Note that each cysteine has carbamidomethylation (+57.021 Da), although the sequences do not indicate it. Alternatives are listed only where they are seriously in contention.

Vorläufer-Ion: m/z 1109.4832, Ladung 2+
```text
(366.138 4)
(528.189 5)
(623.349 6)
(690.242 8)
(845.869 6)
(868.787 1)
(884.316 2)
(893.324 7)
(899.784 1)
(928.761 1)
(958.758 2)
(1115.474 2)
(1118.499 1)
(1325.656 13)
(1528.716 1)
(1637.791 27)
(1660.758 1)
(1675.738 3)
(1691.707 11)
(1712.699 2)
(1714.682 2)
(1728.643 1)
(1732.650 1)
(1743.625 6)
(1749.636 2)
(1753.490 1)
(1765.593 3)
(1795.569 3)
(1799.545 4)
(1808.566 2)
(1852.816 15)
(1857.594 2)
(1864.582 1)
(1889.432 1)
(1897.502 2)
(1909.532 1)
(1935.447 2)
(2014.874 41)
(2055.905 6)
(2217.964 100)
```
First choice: no reliable match
Precursor neutral mass: 2216.952 Da

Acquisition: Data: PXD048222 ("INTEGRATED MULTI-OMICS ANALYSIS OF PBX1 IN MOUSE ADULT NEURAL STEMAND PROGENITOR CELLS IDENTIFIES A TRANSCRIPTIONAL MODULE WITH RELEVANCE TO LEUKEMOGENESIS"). Source species: Mus musculus. Digested with trypsin. These spectra were measured on timsTOF Pro 2. Note that fragments of known charge are reported as if singly charged.